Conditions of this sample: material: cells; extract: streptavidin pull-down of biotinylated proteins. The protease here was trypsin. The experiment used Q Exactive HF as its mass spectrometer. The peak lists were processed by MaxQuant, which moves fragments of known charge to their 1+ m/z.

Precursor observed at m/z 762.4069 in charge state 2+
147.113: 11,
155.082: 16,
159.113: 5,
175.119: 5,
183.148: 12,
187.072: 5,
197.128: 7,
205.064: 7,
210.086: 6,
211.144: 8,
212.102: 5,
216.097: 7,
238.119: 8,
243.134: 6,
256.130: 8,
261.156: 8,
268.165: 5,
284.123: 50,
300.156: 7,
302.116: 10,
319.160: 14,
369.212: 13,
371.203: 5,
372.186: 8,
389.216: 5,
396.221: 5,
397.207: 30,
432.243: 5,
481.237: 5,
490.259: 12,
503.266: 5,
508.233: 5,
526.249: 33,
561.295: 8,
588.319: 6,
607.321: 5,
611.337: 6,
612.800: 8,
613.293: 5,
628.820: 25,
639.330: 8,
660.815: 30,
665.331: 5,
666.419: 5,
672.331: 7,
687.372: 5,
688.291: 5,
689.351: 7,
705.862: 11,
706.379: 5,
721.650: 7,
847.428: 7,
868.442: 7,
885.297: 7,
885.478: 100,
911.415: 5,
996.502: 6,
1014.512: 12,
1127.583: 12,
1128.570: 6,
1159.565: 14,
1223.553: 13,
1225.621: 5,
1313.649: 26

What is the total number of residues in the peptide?
A total of 14 residues.

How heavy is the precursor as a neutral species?
1522.799 Da, the result of (m/z minus 1.00728) times 2.

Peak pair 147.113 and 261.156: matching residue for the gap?
It works out to 114.043, which fits asparagine (N) (residue mass 114.043).

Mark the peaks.
y1 +K 147.113
y2 +N 261.156
y3 +Q 389.216
y4 +T 490.259
y5 +A 561.295
y6 +Q 689.351
y8 +PV 885.478
y9 +E 1014.512
y11^2 +EL 628.820
y12 +G 1313.649
y13^2 +P 705.862
b2 +LP 211.144
b3 +G 268.165
b4 +E 397.207
b6 +LE 639.330
y3-H2O 371.203
y3-NH3 372.186
y6-NH3 672.331
y8-NH3 868.442
y9-H2O 996.502
a2 183.148
a4 369.212
a6 611.337
PG internal 155.082
GE internal 187.072
PV internal 197.128
EL internal 243.134
PGE internal 284.123
GEL internal 300.156
PVQA internal 396.221
PGELE internal 526.249

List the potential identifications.
LPGELEPVQATQNK [0.99]

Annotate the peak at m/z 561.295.
mz=561.295; ion=y5; description=the last 5 residues (ATQNK), charge 1+

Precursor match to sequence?
Calculated m/z 762.4068 implies an error of +0.1 ppm.

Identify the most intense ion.
That peak, m/z 885.478, is y8: the last 8 residues (PVQATQNK), charge 1+.